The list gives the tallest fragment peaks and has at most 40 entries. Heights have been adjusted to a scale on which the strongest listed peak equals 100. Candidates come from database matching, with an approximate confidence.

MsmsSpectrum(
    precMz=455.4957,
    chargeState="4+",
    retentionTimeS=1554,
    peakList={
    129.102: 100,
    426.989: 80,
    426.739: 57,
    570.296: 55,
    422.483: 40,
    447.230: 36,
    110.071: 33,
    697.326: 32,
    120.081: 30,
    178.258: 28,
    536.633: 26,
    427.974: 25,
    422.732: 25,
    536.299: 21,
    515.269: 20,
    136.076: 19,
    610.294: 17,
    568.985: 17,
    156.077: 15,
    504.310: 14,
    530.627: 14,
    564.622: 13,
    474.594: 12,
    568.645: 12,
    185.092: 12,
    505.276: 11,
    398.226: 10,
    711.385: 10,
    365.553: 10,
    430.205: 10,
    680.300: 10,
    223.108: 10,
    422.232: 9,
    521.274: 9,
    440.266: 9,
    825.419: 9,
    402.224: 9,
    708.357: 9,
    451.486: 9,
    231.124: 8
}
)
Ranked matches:
- DPGKHFKAIKSYARSN (0.99)
PTMs: none | Chemical formula: C81H127N25O23 | Monoisotopic mass: 1817.9537 Da | Precursor error: +0.0 ppm | Matched intensity: 49% | Bond coverage: 8 of 15 | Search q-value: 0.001 | Protein: Protocadherin Fat 2 (FAT2, Q9NYQ8) | Residues: 295-310 | Order not fixed by the main ion series: G3-K4, H5-K7, A8-I9, A13-N16
Peaks accounted for:
y15^4+ isotope: 426.989
y15^4+: 426.739
y4: 447.230
imm. H: 110.071
y6: 697.326
imm. F: 120.081
y14^3+ isotope: 536.633
y14^3+: 536.299
imm. Y: 136.076
y5: 610.294
y12^3+: 474.594
y15^3+: 568.645
a2: 185.092
y9^2+: 505.276
y12^2+: 711.385
y4-NH3: 430.205
y6-NH3: 680.300
y7: 825.419

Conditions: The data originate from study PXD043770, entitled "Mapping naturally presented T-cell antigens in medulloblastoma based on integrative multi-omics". The origin of the sample is Homo sapiens. The sample: material: brain tumor tissue; clinical group: medulloblastoma; extract: HLA class II immunoprecipitation (Tü39 and L243). Peptides analyzed as is, no protease digest. Acquisition details: instrument Orbitrap Fusion Lumos, fragmentation HCD.